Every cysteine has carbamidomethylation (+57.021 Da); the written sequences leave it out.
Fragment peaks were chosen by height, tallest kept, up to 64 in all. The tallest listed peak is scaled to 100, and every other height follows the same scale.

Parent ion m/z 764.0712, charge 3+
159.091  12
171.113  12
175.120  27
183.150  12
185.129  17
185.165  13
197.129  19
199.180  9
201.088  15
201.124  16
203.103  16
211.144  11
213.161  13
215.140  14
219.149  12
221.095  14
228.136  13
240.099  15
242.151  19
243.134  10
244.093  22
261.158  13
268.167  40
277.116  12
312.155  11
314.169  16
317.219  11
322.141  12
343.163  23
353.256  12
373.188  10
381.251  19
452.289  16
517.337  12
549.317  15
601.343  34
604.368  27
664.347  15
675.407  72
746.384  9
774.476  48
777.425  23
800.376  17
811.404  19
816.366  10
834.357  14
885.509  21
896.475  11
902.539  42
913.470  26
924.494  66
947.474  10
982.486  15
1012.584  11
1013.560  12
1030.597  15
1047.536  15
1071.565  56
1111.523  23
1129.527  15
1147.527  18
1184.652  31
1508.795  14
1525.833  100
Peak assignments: 317.22: y3, 517.34: y5, 604.37: y6, 675.41: y7, 774.48: y8, 902.54: y9, 1030.60: y10, 1147.53: b12, 885.51: y9-NH3, 1012.58: y10-H2O, 1013.56: y10-NH3, 816.37: b9-H2O, 1129.53: b12-H2O, 343.16: GLDG internal
Possible identities:
  SGTGLDGM(ox)VLAELQQVASSLGIK 0.90
Formula: C97H168N26O35S; Backbone bonds with an ion: 8 of 22; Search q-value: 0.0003; Source protein: Transcription termination factor Rho (rho, A0ABY3YY75); Position in protein: 33-55; Observed mass: 2289.192 Da; Order taken from the database: S1-E12, S19-L20, G21-K23

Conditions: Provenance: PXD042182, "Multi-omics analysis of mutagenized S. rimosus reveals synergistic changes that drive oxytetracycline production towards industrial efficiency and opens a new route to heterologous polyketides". Sample origin: Streptomyces rimosus subsp. rimosus. Experimental condition: material: cells. Cleaved with trypsin. Instrument of acquisition: Q Exactive HF. Note that fragments of known charge are reported as if singly charged.